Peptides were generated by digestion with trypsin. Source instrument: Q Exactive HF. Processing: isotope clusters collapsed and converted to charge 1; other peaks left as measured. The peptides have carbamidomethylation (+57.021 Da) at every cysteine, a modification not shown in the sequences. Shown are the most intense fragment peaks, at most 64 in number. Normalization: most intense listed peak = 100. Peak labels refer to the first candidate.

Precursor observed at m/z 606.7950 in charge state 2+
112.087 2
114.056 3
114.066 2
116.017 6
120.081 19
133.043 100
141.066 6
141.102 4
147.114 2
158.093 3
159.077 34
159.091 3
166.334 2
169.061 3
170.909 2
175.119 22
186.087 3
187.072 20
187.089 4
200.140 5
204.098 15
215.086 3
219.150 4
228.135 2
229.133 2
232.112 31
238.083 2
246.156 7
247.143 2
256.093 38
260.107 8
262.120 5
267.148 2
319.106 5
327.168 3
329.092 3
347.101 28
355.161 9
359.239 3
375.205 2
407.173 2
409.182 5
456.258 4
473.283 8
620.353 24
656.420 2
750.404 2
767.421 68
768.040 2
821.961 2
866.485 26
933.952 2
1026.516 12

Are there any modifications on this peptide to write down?
Modifications to report: none.

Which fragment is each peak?
175.119  y1+
246.156  y2+
359.239  y3+
473.283  y4+
620.353  y5+
767.421  y6+
866.485  y7+
1026.516  y8+
187.072  b2+
347.101  b3+
158.093  y1-NH3+
229.133  y2-NH3+
456.258  y4-NH3+
750.404  y6-NH3+
169.061  b2-H2O+
329.092  b3-H2O+
159.077  a2+
319.106  a3+
200.140  int. NI-CO
219.150  int. VF-CO
228.135  int. NI
232.112  int. CV-CO
247.143  int. VF
260.107  int. CV
262.120  int. FN
375.205  int. FNI
407.173  int. CVF
112.087  immonium R-NH3
120.081  immonium F
133.043  immonium C(cam)

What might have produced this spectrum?
DACVFFNIAR, near certain

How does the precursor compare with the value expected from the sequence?
Since the calculated m/z is 606.7951, the error works out to -0.2 ppm.

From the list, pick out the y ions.
y1, y2, y3, y4, y5, y6, y7 and y8.